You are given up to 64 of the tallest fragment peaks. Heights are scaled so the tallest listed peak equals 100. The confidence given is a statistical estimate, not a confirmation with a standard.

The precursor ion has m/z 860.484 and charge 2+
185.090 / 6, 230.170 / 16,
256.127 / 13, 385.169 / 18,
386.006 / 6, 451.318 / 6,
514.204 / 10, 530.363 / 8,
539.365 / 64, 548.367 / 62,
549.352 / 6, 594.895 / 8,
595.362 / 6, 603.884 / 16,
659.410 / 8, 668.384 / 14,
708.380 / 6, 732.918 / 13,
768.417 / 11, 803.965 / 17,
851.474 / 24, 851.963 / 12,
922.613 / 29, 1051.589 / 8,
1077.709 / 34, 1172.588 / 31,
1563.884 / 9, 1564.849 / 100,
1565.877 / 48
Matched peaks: 185.09 (b2) | 256.13 (b3) | 385.17 (b4) | 451.32 (y1) | 514.20 (b5) | 548.37 (y2) | 595.36 (y5-NH3++) | 603.88 (y5++) | 659.41 (y6-H2O++) | 732.92 (y7++) | 803.97 (y9++) | 851.47 (precursor-H2O++) | 851.96 (precursor-NH3++) | 1077.71 (y4) | 1172.59 (b8)
Peptide: (ac)-AAAEEEPK(tmtpro)PK(tmtpro)
How sure: firm
Close rivals: nothing close
Chemical formula: C64[13C]14H128N14[15N]4O24 | Explained intensity: 45% | Backbone bonds with an ion: 8 of 9 | Neutral mass: 1718.953 Da | Order not fixed by the main ion series: P7-K8

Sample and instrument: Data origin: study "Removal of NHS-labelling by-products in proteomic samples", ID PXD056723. The study's record names Homo sapiens and Bos taurus. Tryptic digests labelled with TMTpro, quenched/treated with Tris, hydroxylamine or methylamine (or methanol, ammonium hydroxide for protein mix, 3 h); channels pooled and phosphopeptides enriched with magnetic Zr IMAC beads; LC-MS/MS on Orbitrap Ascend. Experimental condition: strain: Expi293; material: cell line tryptic peptides; treatment: Tris quench. Proteolytic enzyme: trypsin. Acquired on Orbitrap Ascend with HCD.